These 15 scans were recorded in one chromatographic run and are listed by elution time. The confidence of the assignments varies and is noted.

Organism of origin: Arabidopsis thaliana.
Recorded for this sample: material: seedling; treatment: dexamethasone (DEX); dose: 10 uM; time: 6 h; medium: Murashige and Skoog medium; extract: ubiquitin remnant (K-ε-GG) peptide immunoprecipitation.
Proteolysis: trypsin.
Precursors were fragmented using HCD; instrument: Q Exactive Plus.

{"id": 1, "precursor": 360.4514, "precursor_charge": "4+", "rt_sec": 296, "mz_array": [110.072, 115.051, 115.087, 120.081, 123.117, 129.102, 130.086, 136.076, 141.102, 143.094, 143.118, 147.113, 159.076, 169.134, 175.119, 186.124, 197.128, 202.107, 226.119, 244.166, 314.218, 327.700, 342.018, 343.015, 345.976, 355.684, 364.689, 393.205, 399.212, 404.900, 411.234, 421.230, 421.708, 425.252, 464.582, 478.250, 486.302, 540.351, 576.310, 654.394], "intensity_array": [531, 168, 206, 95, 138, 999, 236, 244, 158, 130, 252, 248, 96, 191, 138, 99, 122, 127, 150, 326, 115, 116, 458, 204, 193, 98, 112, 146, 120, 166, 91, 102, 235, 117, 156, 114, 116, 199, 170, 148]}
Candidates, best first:
#1 ASKPVLGSDHGK(gg)K with an M+1 precursor (confidence 0.85)
#2 ASK(gg)PVLGSDHGKK with an M+1 precursor (confidence 0.15)
Too few site-determining ions to place the modification firmly.
Mods: a diglycine remnant of ubiquitin on K12
Elemental formula: C61H104N20O20
Matched intensity: 34%
Labelled peaks (top candidate): 147.113 y(1); 421.708 y(7)++; 478.250 y(8)++; 576.310 y(10)++; 159.076 b(2); 129.102 y(1)-H2O; 130.086 y(1)-NH3; 110.072 Imm-H

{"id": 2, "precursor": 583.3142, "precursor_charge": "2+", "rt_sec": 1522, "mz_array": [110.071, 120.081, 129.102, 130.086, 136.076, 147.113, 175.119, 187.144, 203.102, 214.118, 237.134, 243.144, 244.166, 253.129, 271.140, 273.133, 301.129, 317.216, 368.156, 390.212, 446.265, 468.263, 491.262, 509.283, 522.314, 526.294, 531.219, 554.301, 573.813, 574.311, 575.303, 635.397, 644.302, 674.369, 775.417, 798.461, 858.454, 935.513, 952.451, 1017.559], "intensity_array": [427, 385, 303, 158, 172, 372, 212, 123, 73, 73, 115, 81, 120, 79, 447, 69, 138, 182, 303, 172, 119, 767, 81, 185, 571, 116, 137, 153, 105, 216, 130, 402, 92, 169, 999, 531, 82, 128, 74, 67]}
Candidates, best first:
#1 FK(gg)TVEEGIK with an M+1 precursor (confidence 0.90)
Mods: a diglycine remnant of ubiquitin on K2
Elemental formula: C52H85N13O17
Matched intensity: 40%
Labelled peaks: 147.113 y(1); 317.216 y(3); 446.265 y(4); 575.303 y(5); 674.369 y(6); 775.417 y(7); 1017.559 y(8); 509.283 y(8)++; 390.212 b(2); 491.262 b(3); 129.102 y(1)-H2O; 130.086 y(1)-NH3; 573.813 prec-H2O++; 574.311 prec-NH3++; 120.081 Imm-F
Further peaks fit a co-eluting peptide: TEHYLPIHR, 2+, precursor 583.31. Ions: 175.119 y(1); 368.156 b(3); 522.314 y(4); 531.219 b(4); 635.397 y(5); 644.302 b(5); 798.461 y(6)

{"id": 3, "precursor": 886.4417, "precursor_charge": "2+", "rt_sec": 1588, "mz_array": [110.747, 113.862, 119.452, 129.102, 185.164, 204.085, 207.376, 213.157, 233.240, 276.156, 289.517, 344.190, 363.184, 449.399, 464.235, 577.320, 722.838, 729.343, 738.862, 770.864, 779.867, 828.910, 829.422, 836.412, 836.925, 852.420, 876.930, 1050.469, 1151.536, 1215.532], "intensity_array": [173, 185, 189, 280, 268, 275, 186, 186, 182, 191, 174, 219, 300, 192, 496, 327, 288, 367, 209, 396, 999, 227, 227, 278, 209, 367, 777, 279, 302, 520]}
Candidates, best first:
#1 VLTK(gg)TM(ox)DSTSLTSEK with an M+1 precursor (confidence 0.99)
Mods: a diglycine remnant of ubiquitin on K4 and oxidation on M6
Elemental formula: C72H127N19O30S
Matched intensity: 68%
Taxon: Arabidopsis thaliana
Labelled peaks: 276.156 y(2); 363.184 y(3); 464.235 y(4); 577.320 y(5); 852.420 y(8); 1215.532 y(11); 729.343 y(12)++; 779.867 y(13)++; 836.412 y(14)++; 213.157 b(2); 129.102 y(1)-H2O; 1151.536 y(11)-CH4SO; 770.864 y(13)-H2O++; 185.164 a(2); 876.930 prec-H2O++; 344.190 internal TK(gg)

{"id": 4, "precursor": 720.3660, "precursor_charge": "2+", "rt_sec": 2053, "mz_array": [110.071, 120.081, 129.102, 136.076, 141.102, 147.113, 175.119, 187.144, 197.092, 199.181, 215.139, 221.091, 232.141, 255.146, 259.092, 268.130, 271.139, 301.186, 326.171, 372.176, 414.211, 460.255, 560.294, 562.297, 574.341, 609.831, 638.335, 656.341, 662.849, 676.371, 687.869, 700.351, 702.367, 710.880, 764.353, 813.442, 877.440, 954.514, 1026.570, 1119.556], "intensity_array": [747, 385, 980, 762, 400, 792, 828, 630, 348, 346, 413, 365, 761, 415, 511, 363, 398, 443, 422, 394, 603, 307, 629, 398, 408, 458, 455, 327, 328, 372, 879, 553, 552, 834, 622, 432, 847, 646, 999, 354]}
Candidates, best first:
#1 YGVK(gg)LTM(ox)FHGR with an M+1 precursor (confidence 0.98)
Mods: a diglycine remnant of ubiquitin on K4 and oxidation on M7
Elemental formula: C64H99N19O17S
Matched intensity: 44%
Labelled peaks: 175.119 y(1); 232.141 y(2); 764.353 y(6); 877.440 y(7); 1119.556 y(8); 560.294 y(8)++; 609.831 y(9)++; 638.335 y(10)++; 221.091 b(2); 562.297 b(4); 700.351 y(6)-CH4SO; 813.442 y(7)-CH4SO; 687.869 prec-CH4SO++; 110.071 Imm-H; 120.081 Imm-F; 136.076 Imm-Y

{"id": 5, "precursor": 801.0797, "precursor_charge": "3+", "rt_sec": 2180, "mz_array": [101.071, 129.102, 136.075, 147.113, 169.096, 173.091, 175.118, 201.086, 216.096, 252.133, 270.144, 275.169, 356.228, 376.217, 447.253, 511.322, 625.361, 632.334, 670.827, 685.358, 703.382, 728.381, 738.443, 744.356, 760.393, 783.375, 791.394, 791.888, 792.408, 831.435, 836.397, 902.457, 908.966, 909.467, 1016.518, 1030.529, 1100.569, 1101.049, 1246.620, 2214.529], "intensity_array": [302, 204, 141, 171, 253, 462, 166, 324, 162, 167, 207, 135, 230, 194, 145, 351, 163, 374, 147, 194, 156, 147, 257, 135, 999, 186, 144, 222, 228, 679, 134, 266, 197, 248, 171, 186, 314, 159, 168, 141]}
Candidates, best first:
#1 AEPATIK(gg)ISQTDQAAGAGQATQK with an M+2 precursor (confidence 0.98)
Mods: a diglycine remnant of ubiquitin on K7
Elemental formula: C99H167N31O38
Matched intensity: 65%
Labelled peaks: 147.113 y(1); 275.169 y(2); 376.217 y(3); 447.253 y(4); 632.334 y(6); 703.382 y(7); 760.393 y(8); 831.435 y(9); 902.457 y(10); 1030.529 y(11); 1246.620 y(13); 908.966 y(17)++; 201.086 b(2); 685.358 b(12)++; 129.102 y(1)-H2O; 173.091 a(2); 270.144 a(3); 169.096 internal PA; 216.096 internal SQ; 356.228 internal IK(gg); 101.071 Imm-Q; 909.467 y(17)++ isotope

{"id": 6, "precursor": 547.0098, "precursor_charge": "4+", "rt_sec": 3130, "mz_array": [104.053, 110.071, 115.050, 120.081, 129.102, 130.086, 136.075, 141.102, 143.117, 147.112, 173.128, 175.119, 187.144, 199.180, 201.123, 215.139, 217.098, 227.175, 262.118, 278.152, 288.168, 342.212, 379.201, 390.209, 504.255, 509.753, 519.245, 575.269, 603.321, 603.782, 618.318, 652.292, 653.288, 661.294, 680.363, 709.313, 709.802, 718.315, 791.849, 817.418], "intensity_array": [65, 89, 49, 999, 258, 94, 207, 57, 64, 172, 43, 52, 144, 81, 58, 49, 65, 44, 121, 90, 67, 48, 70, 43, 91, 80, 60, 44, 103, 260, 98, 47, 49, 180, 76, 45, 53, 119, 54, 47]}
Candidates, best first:
#1 FNK(gg)VFNN(deam)GMSNHSTITMK (confidence 0.90)
Mods: a diglycine remnant of ubiquitin on K3 and deamidation on N7
Elemental formula: C93H145N27O30S2
Precursor mass error: +0.4 ppm
Matched intensity: 77%
Labelled peaks: 147.112 y(1); 278.152 y(2); 379.201 y(3); 680.363 y(6); 817.418 y(7); 509.753 y(9)++; 575.269 y(10)++; 603.782 y(11)++; 661.294 y(12)++; 718.315 y(13)++; 791.849 y(14)++; 262.118 b(2); 504.255 b(3); 603.321 b(4); 129.102 y(1)-H2O; 130.086 y(1)-NH3; 652.292 y(12)-H2O++; 709.313 y(13)-H2O++; 709.802 y(13)-NH3++; 187.144 internal TI-CO; 215.139 internal TI; 342.212 internal K(gg)V; 104.053 Imm-M; 110.071 Imm-H; 120.081 Imm-F

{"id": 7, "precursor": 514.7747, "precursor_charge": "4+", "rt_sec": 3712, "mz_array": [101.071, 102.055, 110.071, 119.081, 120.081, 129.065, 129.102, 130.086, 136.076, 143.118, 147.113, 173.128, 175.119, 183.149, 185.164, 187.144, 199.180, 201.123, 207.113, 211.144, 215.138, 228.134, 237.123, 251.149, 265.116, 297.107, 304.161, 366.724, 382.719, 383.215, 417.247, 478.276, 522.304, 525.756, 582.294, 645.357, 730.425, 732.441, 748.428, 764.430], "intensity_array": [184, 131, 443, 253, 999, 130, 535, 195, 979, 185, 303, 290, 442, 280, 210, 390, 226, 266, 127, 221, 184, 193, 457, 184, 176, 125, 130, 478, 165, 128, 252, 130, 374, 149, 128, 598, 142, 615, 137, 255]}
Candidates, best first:
#1 LNLHPDAK(gg)GSYVEVLER with an M+2 precursor (confidence 0.90)
Mods: a diglycine remnant of ubiquitin on K8
Elemental formula: C90H144N26O29
Matched intensity: 28%
Labelled peaks: 175.119 y(1); 304.161 y(2); 417.247 y(3); 645.357 y(5); 228.134 b(2); 478.276 b(4); 102.055 Imm-E; 110.071 Imm-H; 136.076 Imm-Y

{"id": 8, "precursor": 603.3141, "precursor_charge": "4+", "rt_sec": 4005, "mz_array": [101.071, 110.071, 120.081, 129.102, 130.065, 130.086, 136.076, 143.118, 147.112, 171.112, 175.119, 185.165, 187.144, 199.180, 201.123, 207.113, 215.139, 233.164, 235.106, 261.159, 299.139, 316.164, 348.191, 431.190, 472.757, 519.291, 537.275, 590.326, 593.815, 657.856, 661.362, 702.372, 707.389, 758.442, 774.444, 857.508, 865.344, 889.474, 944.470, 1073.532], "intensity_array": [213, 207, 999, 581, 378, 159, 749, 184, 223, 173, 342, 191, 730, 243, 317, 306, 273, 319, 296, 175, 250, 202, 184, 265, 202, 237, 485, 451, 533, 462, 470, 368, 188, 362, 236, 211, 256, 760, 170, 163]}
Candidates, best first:
#1 EVSHEWDLVNKQK(gg)PIWMR with an M+1 precursor (confidence 0.60)
#2 EVSHEWDLVNK(gg)QKPIWMR with an M+1 precursor (confidence 0.15)
#3 something else (confidence 0.25)
Too few site-determining ions to place the modification firmly.
Labelled peaks (top candidate): 175.119 y(1); 702.372 y(5); 472.757 y(6)++; 657.856 y(9)++; 707.389 y(10)++; 865.344 b(7)-H2O; 201.123 a(2); 101.071 Imm-Q; 110.071 Imm-H

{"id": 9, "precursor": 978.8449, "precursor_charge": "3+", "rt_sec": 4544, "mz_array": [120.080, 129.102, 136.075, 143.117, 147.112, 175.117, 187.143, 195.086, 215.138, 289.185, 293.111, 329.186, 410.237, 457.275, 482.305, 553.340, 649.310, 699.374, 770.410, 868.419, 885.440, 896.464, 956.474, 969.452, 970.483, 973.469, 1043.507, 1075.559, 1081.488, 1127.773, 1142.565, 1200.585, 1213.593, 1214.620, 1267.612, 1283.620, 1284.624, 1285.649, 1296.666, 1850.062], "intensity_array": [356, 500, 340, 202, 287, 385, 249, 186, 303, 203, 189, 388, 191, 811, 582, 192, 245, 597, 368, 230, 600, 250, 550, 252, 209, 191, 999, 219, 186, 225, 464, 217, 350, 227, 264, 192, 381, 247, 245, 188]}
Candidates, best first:
#1 EYLKDPSK(gg)FAVASVAAVSADAGGGAPAAAK with an M+1 precursor (confidence 0.85)
#2 something else (confidence 0.15)
Mods: a diglycine remnant of ubiquitin on K8
Elemental formula: C129H205N35O43
Matched intensity: 55%
Labelled peaks: 147.112 y(1); 289.185 y(3); 457.275 y(5); 699.374 y(9); 770.410 y(10); 885.440 y(11); 956.474 y(12); 1043.507 y(13); 1142.565 y(14); 293.111 b(2); 649.310 b(5); 896.464 b(16)++; 129.102 y(1)-H2O; 868.419 y(11)-NH3; 1267.612 y(16)-NH3; 120.080 Imm-F; 136.075 Imm-Y

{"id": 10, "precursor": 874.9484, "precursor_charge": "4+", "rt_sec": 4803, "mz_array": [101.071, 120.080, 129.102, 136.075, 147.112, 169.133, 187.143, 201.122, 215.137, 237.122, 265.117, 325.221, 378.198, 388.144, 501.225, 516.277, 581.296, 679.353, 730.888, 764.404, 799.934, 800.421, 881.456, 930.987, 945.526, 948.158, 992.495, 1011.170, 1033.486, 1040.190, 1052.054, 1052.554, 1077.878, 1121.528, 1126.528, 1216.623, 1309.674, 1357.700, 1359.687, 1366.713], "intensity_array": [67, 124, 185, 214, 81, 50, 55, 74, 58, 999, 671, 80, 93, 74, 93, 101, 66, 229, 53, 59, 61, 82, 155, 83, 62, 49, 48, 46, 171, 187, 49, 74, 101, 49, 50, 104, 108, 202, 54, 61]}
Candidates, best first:
#1 TYISGDQLSVDDVK(gg)VYAAVPVKPSDAFPNASK with an M+1 precursor (confidence 0.90)
Mods: a diglycine remnant of ubiquitin on K14
Elemental formula: C156H243N39O52
Matched intensity: 85%
Labelled peaks: 147.112 y(1); 516.277 y(5); 1033.486 y(10); 581.296 y(11)++; 1357.700 y(13); 679.353 y(13)++; 764.404 y(15)++; 799.934 y(16)++; 881.456 y(17)++; 930.987 y(18)++; 1052.054 y(19)++; 1216.623 y(22)++; 1309.674 y(24)++; 1011.170 y(28)+++; 1040.190 y(29)+++; 1077.878 y(30)+++; 265.117 b(2); 378.198 b(3); 129.102 y(1)-H2O; 237.122 a(2); 201.122 internal IS; 325.221 internal PVK; 388.144 internal SGDQ; 101.071 Imm-Q; 120.080 Imm-F; 136.075 Imm-Y; 1052.554 y(19)++ isotope

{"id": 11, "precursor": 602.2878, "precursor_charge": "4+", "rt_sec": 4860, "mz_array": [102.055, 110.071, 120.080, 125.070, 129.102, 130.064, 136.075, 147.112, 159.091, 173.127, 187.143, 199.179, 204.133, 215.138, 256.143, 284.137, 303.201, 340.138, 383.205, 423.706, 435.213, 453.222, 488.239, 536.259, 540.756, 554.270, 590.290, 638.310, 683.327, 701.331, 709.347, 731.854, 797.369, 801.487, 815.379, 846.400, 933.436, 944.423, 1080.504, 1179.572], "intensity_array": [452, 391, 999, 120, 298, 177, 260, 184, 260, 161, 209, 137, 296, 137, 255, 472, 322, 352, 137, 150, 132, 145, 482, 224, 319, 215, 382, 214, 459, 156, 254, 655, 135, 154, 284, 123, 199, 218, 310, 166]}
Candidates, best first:
#1 HW(ox)ITFNEPWVFSHAGYDVGK (confidence 0.50)
#2 H(ox)WITFNEPWVFSHAGYDVGK (confidence 0.20)
#3 something else (confidence 0.30)
Too few site-determining ions to place the modification firmly.
Labelled peaks (top candidate): 147.112 y(1); 204.133 y(2); 303.201 y(3); 638.310 y(6); 709.347 y(7); 846.400 y(8); 423.706 y(8)++; 933.436 y(9); 1080.504 y(10); 540.756 y(10)++; 1179.572 y(11); 590.290 y(11)++; 683.327 y(12)++; 731.854 y(13)++; 488.239 y(13)+++; 340.138 b(2); 453.222 b(3); 554.270 b(4); 701.331 b(5); 815.379 b(6); 944.423 b(7); 129.102 y(1)-H2O; 435.213 b(3)-H2O; 536.259 b(4)-H2O; 797.369 b(6)-H2O; 187.143 internal IT-CO; 215.138 internal IT; 256.143 internal PW-CO; 284.137 internal PW; 383.205 internal PWV; 102.055 Imm-E; 110.071 Imm-H; 120.080 Imm-F; 136.075 Imm-Y; 159.091 Imm-W

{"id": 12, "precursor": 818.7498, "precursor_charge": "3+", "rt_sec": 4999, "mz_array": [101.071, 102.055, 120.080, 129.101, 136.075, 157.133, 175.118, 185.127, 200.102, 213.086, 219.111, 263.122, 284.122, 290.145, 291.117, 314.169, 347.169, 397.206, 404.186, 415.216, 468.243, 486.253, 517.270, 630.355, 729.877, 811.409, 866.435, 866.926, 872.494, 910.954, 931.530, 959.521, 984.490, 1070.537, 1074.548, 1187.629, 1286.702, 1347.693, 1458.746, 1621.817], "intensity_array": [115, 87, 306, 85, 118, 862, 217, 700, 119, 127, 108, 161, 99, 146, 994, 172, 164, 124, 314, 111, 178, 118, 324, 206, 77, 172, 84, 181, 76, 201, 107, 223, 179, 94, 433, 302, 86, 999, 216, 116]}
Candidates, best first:
#1 ALETAFAQYGDVIDSK(gg)IINDR with an M+1 precursor (confidence 0.99)
Mods: a diglycine remnant of ubiquitin on K16
Elemental formula: C107H169N29O37
Matched intensity: 73%
Labelled peaks: 175.118 y(1); 290.145 y(2); 404.186 y(3); 517.270 y(4); 630.355 y(5); 872.494 y(6); 959.521 y(7); 1074.548 y(8); 1187.629 y(9); 1286.702 y(10); 1458.746 y(12); 729.877 y(12)++; 1621.817 y(13); 811.409 y(13)++; 910.954 y(15)++; 984.490 y(16)++; 1070.537 y(18)++; 185.127 b(2); 314.169 b(3); 415.216 b(4); 486.253 b(5); 866.435 y(14)-H2O++; 866.926 y(14)-NH3++; 397.206 b(4)-H2O; 468.243 b(5)-H2O; 157.133 a(2); 200.102 internal AQ; 219.111 internal AF; 347.169 internal FAQ; 101.071 Imm-Q; 102.055 Imm-E; 120.080 Imm-F; 136.075 Imm-Y

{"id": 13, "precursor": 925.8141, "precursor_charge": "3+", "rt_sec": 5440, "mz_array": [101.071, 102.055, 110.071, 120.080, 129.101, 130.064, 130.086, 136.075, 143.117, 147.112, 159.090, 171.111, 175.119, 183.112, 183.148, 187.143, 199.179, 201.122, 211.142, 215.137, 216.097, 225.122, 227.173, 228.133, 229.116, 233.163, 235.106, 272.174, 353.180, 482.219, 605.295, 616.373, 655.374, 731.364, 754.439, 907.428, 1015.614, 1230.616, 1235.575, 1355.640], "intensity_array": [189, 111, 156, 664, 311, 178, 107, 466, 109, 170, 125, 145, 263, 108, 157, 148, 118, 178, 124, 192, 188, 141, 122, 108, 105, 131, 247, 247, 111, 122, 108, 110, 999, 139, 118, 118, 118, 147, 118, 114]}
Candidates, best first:
#1 ELQELFSK(gg)LNPMAEEFVPPSLNK with an M+1 precursor (confidence 0.60)
#2 something else (confidence 0.40)
Labelled peaks: 147.112 y(1); 655.374 y(6); 754.439 y(7); 1230.616 y(11); 129.101 y(1)-H2O; 130.086 y(1)-NH3; 225.122 b(2)-H2O; 353.180 b(3)-H2O; 482.219 b(4)-H2O; 102.055 a(1); 215.137 a(2); 101.071 Imm-Q; 120.080 Imm-F

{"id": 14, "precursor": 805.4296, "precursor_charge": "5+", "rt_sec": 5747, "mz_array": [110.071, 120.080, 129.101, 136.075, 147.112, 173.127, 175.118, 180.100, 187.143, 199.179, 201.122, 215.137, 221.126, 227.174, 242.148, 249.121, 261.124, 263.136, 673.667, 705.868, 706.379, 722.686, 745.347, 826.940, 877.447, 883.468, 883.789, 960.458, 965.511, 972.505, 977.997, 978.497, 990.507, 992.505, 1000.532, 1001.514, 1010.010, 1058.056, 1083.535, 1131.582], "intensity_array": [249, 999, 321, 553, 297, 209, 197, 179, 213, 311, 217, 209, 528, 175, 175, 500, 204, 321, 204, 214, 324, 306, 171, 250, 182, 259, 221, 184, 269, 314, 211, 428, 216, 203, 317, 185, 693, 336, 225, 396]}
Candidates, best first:
#1 VHILPVDDTVEGVTGNLFDAYLK(gg)PYFLEAYRPVR with an M+2 precursor (confidence 0.55)
#2 something else (confidence 0.45)
Labelled peaks: 175.118 y(1); 705.868 y(11)++; 826.940 y(12)++; 883.468 y(13)++; 1000.532 y(15)++; 1058.056 y(16)++; 1131.582 y(17)++; 990.507 b(9); 972.505 b(9)-H2O; 110.071 Imm-H; 120.080 Imm-F; 136.075 Imm-Y

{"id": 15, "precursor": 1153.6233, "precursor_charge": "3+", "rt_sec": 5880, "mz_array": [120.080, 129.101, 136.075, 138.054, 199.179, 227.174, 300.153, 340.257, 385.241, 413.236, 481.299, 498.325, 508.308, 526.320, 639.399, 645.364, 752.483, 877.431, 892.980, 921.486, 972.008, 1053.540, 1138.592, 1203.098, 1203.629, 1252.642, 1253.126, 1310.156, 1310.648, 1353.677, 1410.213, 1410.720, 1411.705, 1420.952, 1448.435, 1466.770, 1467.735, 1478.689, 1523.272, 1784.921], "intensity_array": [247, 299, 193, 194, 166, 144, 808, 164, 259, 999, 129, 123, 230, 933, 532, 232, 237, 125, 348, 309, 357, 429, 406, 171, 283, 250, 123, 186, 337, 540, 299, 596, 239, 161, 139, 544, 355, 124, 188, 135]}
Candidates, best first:
#1 ADLLILLSDVEGLYTGPPSDSTSK(gg)LIHTFIK with an M+1 precursor (confidence 0.95)
Mods: a diglycine remnant of ubiquitin on K24
Elemental formula: C157H253N37O50
Matched intensity: 84%
Labelled peaks: 508.308 y(4); 645.364 y(5); 1784.921 y(15); 892.980 y(15)++; 921.486 y(16)++; 972.008 y(17)++; 1053.540 y(18)++; 1138.592 y(20)++; 1203.098 y(21)++; 1252.642 y(22)++; 1310.156 y(23)++; 1353.677 y(24)++; 1410.213 y(25)++; 1466.770 y(26)++; 300.153 b(3); 413.236 b(4); 526.320 b(5); 639.399 b(6); 752.483 b(7); 129.101 y(1)-H2O; 385.241 a(4); 498.325 a(5); 199.179 internal LL-CO; 227.174 internal LL; 340.257 internal LLI; 120.080 Imm-F; 136.075 Imm-Y; 1310.648 y(23)++ isotope; 1410.720 y(25)++ isotope